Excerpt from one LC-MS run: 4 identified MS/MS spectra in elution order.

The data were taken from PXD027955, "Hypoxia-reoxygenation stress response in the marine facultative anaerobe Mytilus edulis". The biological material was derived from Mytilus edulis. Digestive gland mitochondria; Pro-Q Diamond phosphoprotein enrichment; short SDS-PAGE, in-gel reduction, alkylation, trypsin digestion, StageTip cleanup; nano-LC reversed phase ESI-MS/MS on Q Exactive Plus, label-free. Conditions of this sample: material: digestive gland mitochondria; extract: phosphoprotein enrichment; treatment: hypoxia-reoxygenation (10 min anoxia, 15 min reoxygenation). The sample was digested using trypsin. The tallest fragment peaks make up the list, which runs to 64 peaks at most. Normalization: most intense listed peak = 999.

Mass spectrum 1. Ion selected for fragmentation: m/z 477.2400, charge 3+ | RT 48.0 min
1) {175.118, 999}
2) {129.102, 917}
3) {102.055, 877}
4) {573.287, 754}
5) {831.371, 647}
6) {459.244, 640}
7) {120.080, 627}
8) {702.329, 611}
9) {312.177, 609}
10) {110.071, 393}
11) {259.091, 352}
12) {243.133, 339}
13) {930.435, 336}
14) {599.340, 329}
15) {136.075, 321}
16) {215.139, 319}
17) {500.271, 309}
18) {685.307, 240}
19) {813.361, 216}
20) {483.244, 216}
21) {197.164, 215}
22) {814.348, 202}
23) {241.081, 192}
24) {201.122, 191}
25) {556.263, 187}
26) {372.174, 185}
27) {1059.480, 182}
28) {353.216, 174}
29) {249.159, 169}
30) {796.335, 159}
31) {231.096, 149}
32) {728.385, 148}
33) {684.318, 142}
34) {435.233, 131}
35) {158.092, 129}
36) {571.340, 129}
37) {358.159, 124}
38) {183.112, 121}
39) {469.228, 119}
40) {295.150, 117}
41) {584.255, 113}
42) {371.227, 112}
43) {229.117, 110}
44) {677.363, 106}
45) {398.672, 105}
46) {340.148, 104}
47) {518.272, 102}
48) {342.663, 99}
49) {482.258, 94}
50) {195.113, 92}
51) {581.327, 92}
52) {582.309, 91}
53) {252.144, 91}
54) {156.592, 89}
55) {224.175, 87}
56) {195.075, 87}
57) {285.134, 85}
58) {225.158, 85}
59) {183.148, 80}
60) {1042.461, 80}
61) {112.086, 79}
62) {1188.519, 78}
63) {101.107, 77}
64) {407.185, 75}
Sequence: KLEEVEENFHR (99%)
Modifications: none
Backbone bonds with an ion: 9 of 10
What each peak is:
1) {175.118, 999} [y1]
2) {129.102, 917} [?]
3) {102.055, 877} [imm(E)]
4) {573.287, 754} [y4]
5) {831.371, 647} [y6]
6) {459.244, 640} [y3]
7) {120.080, 627} [imm(F)]
8) {702.329, 611} [y5]
9) {312.177, 609} [y2]
10) {110.071, 393} [imm(H)]
11) {259.091, 352} [int. EE]
12) {243.133, 339} [int. LE]
13) {930.435, 336} [y7]
14) {599.340, 329} [b5]
15) {136.075, 321} [?]
16) {215.139, 319} [int. LE-CO]
17) {500.271, 309} [b4]
18) {685.307, 240} [y5-NH3]
19) {813.361, 216} [y6-H2O]
20) {483.244, 216} [b4-NH3]
21) {197.164, 215} [?]
22) {814.348, 202} [y6-NH3]
23) {241.081, 192} [int. EE-H2O]
24) {201.122, 191} [int. EV-CO]
25) {556.263, 187} [y4-NH3]
26) {372.174, 185} [int. LEE]
27) {1059.480, 182} [y8]
28) {353.216, 174} [b3-H2O]
29) {249.159, 169} [?]
30) {796.335, 159} [?]
31) {231.096, 149} [int. EE-CO]
32) {728.385, 148} [b6]
33) {684.318, 142} [y5-H2O]
34) {435.233, 131} [?]
35) {158.092, 129} [y1-NH3]
36) {571.340, 129} [a5]
37) {358.159, 124} [int. EEV]
38) {183.112, 121} [?]
39) {469.228, 119} [?]
40) {295.150, 117} [y2-NH3]
41) {584.255, 113} [?]
42) {371.227, 112} [b3]
43) {229.117, 110} [int. EV]
44) {677.363, 106} [?]
45) {398.672, 105} [?]
46) {340.148, 104} [int. EEV-H2O]
47) {518.272, 102} [?]
48) {342.663, 99} [y5-H2O++]
49) {482.258, 94} [b4-H2O]
50) {195.113, 92} [?]
51) {581.327, 92} [b5-H2O]
52) {582.309, 91} [b5-NH3]
53) {252.144, 91} [?]
54) {156.592, 89} [y2++]
55) {224.175, 87} [b2-H2O]
56) {195.075, 87} [?]
57) {285.134, 85} [int. FH]
58) {225.158, 85} [b2-NH3]
59) {183.148, 80} [?]
60) {1042.461, 80} [y8-NH3]
61) {112.086, 79} [imm(R-NH3)]
62) {1188.519, 78} [y9]
63) {101.107, 77} [a1]
64) {407.185, 75} [y6-H2O++]

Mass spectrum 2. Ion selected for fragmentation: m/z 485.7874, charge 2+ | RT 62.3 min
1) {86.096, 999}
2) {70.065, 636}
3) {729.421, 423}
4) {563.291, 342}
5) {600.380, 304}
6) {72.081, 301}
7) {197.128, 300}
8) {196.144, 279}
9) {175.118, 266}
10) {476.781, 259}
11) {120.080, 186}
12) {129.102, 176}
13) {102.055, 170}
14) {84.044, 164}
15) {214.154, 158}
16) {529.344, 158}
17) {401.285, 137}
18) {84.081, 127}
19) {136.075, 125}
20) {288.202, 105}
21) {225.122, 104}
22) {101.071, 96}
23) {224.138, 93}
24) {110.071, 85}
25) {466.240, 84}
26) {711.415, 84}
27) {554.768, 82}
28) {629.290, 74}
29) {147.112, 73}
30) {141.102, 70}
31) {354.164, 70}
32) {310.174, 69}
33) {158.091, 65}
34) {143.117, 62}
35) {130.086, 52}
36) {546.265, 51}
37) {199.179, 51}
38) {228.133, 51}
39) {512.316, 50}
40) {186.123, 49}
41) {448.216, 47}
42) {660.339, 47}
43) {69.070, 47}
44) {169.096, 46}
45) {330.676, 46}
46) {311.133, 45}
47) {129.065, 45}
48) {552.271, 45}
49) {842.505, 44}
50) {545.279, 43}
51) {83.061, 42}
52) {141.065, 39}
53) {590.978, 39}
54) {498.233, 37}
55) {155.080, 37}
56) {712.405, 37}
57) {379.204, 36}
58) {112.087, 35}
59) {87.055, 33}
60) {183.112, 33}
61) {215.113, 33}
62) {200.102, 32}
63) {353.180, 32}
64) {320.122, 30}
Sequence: QLEAQLLR (99%)
Modifications: none
Backbone bonds with an ion: 7 of 7
What each peak is:
1) {86.096, 999} [imm(L/I)]
2) {70.065, 636} [?]
3) {729.421, 423} [y6]
4) {563.291, 342} [?]
5) {600.380, 304} [y5]
6) {72.081, 301} [?]
7) {197.128, 300} [?]
8) {196.144, 279} [?]
9) {175.118, 266} [y1]
10) {476.781, 259} [p-H2O++]
11) {120.080, 186} [?]
12) {129.102, 176} [?]
13) {102.055, 170} [imm(E)]
14) {84.044, 164} [imm(E-H2O)]
15) {214.154, 158} [a2]
16) {529.344, 158} [y4]
17) {401.285, 137} [y3]
18) {84.081, 127} [?]
19) {136.075, 125} [?]
20) {288.202, 105} [y2]
21) {225.122, 104} [b2-NH3]
22) {101.071, 96} [a1]
23) {224.138, 93} [b2-H2O]
24) {110.071, 85} [?]
25) {466.240, 84} [?]
26) {711.415, 84} [y6-H2O]
27) {554.768, 82} [?]
28) {629.290, 74} [?]
29) {147.112, 73} [?]
30) {141.102, 70} [?]
31) {354.164, 70} [b3-NH3]
32) {310.174, 69} [?]
33) {158.091, 65} [y1-NH3]
34) {143.117, 62} [?]
35) {130.086, 52} [?]
36) {546.265, 51} [?]
37) {199.179, 51} [?]
38) {228.133, 51} [?]
39) {512.316, 50} [y4-NH3]
40) {186.123, 49} [?]
41) {448.216, 47} [?]
42) {660.339, 47} [?]
43) {69.070, 47} [?]
44) {169.096, 46} [?]
45) {330.676, 46} [?]
46) {311.133, 45} [?]
47) {129.065, 45} [?]
48) {552.271, 45} [b5-H2O]
49) {842.505, 44} [y7]
50) {545.279, 43} [?]
51) {83.061, 42} [?]
52) {141.065, 39} [?]
53) {590.978, 39} [?]
54) {498.233, 37} [?]
55) {155.080, 37} [?]
56) {712.405, 37} [?]
57) {379.204, 36} [?]
58) {112.087, 35} [imm(R-NH3)]
59) {87.055, 33} [?]
60) {183.112, 33} [?]
61) {215.113, 33} [?]
62) {200.102, 32} [int. AQ]
63) {353.180, 32} [b3-H2O]
64) {320.122, 30} [?]

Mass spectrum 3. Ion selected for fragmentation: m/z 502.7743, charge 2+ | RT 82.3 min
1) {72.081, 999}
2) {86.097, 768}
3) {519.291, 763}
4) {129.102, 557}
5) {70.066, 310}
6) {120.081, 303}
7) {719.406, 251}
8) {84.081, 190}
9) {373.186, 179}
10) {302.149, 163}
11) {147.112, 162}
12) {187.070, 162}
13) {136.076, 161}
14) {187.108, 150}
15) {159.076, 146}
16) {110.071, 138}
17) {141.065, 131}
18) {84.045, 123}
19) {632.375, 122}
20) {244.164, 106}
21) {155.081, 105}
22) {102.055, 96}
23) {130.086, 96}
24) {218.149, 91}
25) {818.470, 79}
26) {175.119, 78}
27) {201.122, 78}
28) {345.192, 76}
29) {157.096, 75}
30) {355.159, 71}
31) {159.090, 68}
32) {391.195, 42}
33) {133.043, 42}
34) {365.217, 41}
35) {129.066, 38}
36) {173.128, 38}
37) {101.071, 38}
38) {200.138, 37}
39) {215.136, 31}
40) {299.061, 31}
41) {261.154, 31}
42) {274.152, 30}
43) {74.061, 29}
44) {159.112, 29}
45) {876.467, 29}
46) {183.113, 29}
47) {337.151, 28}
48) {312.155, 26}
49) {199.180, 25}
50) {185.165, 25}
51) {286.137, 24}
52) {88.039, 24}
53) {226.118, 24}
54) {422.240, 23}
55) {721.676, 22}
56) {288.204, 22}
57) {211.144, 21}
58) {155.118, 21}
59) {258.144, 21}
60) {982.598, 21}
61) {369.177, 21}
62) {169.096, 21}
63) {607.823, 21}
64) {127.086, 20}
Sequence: ADVSLPGFAK (99%)
Modifications: none
Backbone bonds with an ion: 8 of 9
What each peak is:
1) {72.081, 999} [imm(V)]
2) {86.097, 768} [imm(L/I)]
3) {519.291, 763} [y5]
4) {129.102, 557} [y1-H2O]
5) {70.066, 310} [imm(P)]
6) {120.081, 303} [imm(F)]
7) {719.406, 251} [y7]
8) {84.081, 190} [imm(K-NH3)]
9) {373.186, 179} [int. PGFA]
10) {302.149, 163} [int. PGF]
11) {147.112, 162} [y1]
12) {187.070, 162} [b2]
13) {136.076, 161} [?]
14) {187.108, 150} [int. VS]
15) {159.076, 146} [a2]
16) {110.071, 138} [?]
17) {141.065, 131} [?]
18) {84.045, 123} [?]
19) {632.375, 122} [y6]
20) {244.164, 106} [?]
21) {155.081, 105} [int. PG]
22) {102.055, 96} [?]
23) {130.086, 96} [y1-NH3]
24) {218.149, 91} [y2]
25) {818.470, 79} [y8]
26) {175.119, 78} [?]
27) {201.122, 78} [y2-NH3]
28) {345.192, 76} [?]
29) {157.096, 75} [?]
30) {355.159, 71} [b4-H2O]
31) {159.090, 68} [?]
32) {391.195, 42} [?]
33) {133.043, 42} [?]
34) {365.217, 41} [y3]
35) {129.066, 38} [?]
36) {173.128, 38} [?]
37) {101.071, 38} [?]
38) {200.138, 37} [y2-H2O]
39) {215.136, 31} [?]
40) {299.061, 31} [?]
41) {261.154, 31} [?]
42) {274.152, 30} [?]
43) {74.061, 29} [?]
44) {159.112, 29} [int. VS-CO]
45) {876.467, 29} [?]
46) {183.113, 29} [?]
47) {337.151, 28} [?]
48) {312.155, 26} [?]
49) {199.180, 25} [?]
50) {185.165, 25} [?]
51) {286.137, 24} [b3]
52) {88.039, 24} [imm(D)]
53) {226.118, 24} [?]
54) {422.240, 23} [y4]
55) {721.676, 22} [?]
56) {288.204, 22} [?]
57) {211.144, 21} [int. LP]
58) {155.118, 21} [?]
59) {258.144, 21} [a3]
60) {982.598, 21} [?]
61) {369.177, 21} [?]
62) {169.096, 21} [int. VS-H2O]
63) {607.823, 21} [?]
64) {127.086, 20} [int. PG-CO]

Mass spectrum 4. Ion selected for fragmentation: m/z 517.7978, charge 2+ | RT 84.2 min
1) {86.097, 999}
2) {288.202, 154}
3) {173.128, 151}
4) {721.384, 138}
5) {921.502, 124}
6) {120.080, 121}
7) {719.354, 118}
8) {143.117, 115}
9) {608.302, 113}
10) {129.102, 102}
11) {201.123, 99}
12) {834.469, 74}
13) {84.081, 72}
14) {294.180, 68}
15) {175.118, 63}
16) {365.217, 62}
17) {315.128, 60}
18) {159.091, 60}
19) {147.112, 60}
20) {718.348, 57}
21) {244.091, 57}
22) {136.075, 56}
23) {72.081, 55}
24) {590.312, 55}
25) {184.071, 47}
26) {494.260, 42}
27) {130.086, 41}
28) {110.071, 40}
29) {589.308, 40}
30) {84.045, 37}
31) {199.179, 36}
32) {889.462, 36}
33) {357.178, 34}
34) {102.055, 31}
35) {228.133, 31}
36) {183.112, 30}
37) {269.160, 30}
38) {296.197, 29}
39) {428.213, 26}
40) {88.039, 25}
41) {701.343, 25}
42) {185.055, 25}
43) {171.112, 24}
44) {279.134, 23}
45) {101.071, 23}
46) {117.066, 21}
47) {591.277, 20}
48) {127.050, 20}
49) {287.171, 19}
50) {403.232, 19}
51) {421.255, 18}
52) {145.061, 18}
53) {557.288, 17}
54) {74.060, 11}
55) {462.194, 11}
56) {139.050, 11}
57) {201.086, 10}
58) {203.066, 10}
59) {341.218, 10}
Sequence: ISIINEAFK (99%)
Modifications: none
Backbone bonds with an ion: 8 of 8
What each peak is:
1) {86.097, 999} [imm(L/I)]
2) {288.202, 154} [?]
3) {173.128, 151} [a2]
4) {721.384, 138} [y6]
5) {921.502, 124} [y8]
6) {120.080, 121} [imm(F)]
7) {719.354, 118} [?]
8) {143.117, 115} [?]
9) {608.302, 113} [y5]
10) {129.102, 102} [y1-H2O]
11) {201.123, 99} [b2]
12) {834.469, 74} [y7]
13) {84.081, 72} [imm(K-NH3)]
14) {294.180, 68} [y2]
15) {175.118, 63} [?]
16) {365.217, 62} [y3]
17) {315.128, 60} [int. NEA]
18) {159.091, 60} [?]
19) {147.112, 60} [y1]
20) {718.348, 57} [?]
21) {244.091, 57} [int. NE]
22) {136.075, 56} [?]
23) {72.081, 55} [?]
24) {590.312, 55} [?]
25) {184.071, 47} [?]
26) {494.260, 42} [y4]
27) {130.086, 41} [y1-NH3]
28) {110.071, 40} [?]
29) {589.308, 40} [?]
30) {84.045, 37} [imm(E-H2O)]
31) {199.179, 36} [?]
32) {889.462, 36} [?]
33) {357.178, 34} [int. INE]
34) {102.055, 31} [imm(E)]
35) {228.133, 31} [int. IN]
36) {183.112, 30} [b2-H2O]
37) {269.160, 30} [?]
38) {296.197, 29} [b3-H2O]
39) {428.213, 26} [int. INEA]
40) {88.039, 25} [?]
41) {701.343, 25} [?]
42) {185.055, 25} [?]
43) {171.112, 24} [?]
44) {279.134, 23} [?]
45) {101.071, 23} [?]
46) {117.066, 21} [?]
47) {591.277, 20} [y5-NH3]
48) {127.050, 20} [?]
49) {287.171, 19} [?]
50) {403.232, 19} [?]
51) {421.255, 18} [?]
52) {145.061, 18} [?]
53) {557.288, 17} [?]
54) {74.060, 11} [?]
55) {462.194, 11} [int. NEAF]
56) {139.050, 11} [?]
57) {201.086, 10} [int. EA]
58) {203.066, 10} [?]
59) {341.218, 10} [int. IIN]